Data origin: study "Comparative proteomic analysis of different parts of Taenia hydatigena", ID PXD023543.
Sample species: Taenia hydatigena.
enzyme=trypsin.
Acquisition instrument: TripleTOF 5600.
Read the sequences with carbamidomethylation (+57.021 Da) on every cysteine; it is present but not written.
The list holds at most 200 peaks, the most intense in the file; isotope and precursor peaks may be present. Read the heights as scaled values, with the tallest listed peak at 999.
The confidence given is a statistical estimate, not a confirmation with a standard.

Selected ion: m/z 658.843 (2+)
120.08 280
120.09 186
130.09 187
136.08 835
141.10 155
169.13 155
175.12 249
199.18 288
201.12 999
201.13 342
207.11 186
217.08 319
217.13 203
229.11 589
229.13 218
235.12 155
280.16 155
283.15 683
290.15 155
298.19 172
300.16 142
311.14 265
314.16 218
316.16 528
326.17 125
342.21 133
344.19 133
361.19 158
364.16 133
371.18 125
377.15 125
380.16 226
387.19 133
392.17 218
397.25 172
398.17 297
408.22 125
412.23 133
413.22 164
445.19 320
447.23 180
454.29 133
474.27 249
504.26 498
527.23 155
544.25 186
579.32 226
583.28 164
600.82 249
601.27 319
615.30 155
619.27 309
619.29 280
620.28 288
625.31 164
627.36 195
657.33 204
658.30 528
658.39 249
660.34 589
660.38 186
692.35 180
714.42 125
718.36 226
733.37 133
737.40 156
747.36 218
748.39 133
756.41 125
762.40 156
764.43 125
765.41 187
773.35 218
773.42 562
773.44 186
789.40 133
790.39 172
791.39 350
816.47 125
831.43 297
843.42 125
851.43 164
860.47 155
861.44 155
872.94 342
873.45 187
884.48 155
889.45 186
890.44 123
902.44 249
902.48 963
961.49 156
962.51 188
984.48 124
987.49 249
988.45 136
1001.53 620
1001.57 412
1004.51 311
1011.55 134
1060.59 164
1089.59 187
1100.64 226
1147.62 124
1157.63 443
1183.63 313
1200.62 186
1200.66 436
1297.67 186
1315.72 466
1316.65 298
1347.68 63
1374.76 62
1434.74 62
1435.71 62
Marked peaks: y1 = 175.12; y2 = 290.15; y3 = 361.19; y4 = 474.27; y6 = 773.42; y7 = 902.48; y8 = 1001.53; b2 = 217.08; b3 = 316.16; b5 = 544.25; b7 = 843.42; y6-NH3 = 756.41; y7-H2O = 884.48
Peptide: TDVVELWIADR
Estimated confidence: 99%
Other possibilities: none found
Monoisotopic mass: 1315.6772 Da | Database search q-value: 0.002 | Order not shown by the fragments: T1-D2, L6-W7